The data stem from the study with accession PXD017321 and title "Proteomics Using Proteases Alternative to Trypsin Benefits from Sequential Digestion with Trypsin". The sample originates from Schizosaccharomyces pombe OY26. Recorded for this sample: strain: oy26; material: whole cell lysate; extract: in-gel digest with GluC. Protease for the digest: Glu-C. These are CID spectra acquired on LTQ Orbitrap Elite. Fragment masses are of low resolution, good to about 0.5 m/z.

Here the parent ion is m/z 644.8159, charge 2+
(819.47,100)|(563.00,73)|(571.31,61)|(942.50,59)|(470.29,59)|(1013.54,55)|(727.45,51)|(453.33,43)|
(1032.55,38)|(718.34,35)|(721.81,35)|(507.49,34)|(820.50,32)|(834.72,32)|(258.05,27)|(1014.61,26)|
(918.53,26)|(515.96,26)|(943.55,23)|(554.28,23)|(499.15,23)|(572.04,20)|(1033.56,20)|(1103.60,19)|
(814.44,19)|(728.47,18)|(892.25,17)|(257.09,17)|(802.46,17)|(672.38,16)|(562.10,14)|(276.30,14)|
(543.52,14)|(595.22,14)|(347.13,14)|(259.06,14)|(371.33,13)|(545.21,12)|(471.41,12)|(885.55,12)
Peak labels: y7 = 819.47; b6 = 571.31; b9 = 942.50; b5 = 470.29; b10 = 1013.54; b7 = 727.45; b5-17 = 453.33; y9 = 1032.55; y6 = 718.34; b10(2+) = 507.49; y7 iso1 = 820.50; y2-18 = 258.05; b10 iso1 = 1014.61; y8 = 918.53; b9 iso1 = 943.55; b6-17 = 554.28; y9 iso1 = 1033.56; y10 = 1103.60; b8 = 814.44; b7 iso1 = 728.47; b3 = 257.09; y7-17 = 802.46; y2 = 276.30; y3 = 347.13; b4 = 371.33; y5-17 = 545.21; b5 iso1 = 471.41
Match: NAANVTRSQAQE
ID confidence: 99%
Mods: none
Theoretical neutral mass: 1287.6167 Da
Intensity explained: 74%
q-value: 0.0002
Measured neutral mass: 1287.617 Da